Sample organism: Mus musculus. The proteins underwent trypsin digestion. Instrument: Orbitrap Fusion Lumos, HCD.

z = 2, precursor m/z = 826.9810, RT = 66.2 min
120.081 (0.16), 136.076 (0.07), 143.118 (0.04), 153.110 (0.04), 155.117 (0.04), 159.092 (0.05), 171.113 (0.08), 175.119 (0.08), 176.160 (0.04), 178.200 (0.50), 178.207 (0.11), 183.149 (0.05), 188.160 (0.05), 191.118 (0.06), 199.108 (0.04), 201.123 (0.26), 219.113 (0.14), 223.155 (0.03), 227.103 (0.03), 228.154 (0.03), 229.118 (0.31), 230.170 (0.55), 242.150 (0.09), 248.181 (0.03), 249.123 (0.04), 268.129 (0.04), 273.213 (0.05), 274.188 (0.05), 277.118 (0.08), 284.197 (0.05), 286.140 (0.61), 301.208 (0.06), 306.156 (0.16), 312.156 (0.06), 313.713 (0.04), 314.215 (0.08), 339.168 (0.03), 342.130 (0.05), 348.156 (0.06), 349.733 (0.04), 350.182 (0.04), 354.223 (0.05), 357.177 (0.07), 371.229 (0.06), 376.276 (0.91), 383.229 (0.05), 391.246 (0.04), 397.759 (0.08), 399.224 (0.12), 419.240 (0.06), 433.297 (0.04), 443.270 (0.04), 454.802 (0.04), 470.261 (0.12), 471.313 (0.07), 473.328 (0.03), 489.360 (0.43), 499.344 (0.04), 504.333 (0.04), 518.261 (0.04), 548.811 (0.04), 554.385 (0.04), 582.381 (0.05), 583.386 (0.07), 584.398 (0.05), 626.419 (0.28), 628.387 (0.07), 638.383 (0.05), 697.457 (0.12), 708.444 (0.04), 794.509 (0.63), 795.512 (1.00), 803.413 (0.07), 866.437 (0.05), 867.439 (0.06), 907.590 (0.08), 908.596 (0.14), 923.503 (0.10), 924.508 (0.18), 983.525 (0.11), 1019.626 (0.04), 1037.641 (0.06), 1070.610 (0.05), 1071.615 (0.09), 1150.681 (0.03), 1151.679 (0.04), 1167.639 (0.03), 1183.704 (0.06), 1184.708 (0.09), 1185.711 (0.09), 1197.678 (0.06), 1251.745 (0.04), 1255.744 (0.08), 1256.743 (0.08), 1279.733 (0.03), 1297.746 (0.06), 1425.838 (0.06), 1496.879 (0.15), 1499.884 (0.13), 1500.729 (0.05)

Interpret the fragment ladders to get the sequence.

The precursor m/z of 826.9810 at charge 2+ translates to a neutral mass of 1651.947 Da.

y ladder, starting at 19.018 for water plus a proton, read from the C-terminus:
y1 376.276: +357.258 = K(+229.16)
y2 489.360: +113.084 = L/I
y3 626.419: +137.059 = H
y4 697.457: +71.038 = A
y5 794.509: +97.052 = P
y6 907.590: +113.081 = L/I
y8 1183.704: +276.114 = perhaps E + F (order unknown)
From the end of the y ladder to the whole peptide (MH+): 469.25 = a gap of unknown composition

b-ion ladder, read starting at the N-terminus, from a single proton (1.007):
b2 229.118: +228.111 = perhaps D + L/I, or E + V, or M + P (order unknown)
b3 286.140: +57.022 = G
b4 399.224: +113.084 = L/I
b5 470.261: +71.037 = A

Sequence with mass gaps: [228.111]GLA[276.114]LPAHLK(tmt). Mass does not tell L from I, so L stands for either.

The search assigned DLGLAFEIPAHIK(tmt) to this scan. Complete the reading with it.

- DL: calculated 228.111, observed 228.111
- FE: calculated 276.111, observed 276.114
Total: 1651.950 Da calculated, 1651.947 Da from the precursor.

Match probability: 99%
Fragment annotation: y1 (376.276) | y5 (794.509) | b3 (286.140) | tag ion (230.170) | y2 (489.360) | b2 (229.118) | y3 (626.419) | a2 (201.123) | imm F (120.081) | internal PAH (306.156) | y4 (697.457) | b5 (470.261) | b4 (399.224) | internal GLA (242.150) | y6 (907.590) | a4 (371.229) | internal IPAH (419.240) | y8 (1183.704) | internal AFE (348.156) | internal LGL (284.197) | b3-18 (268.129)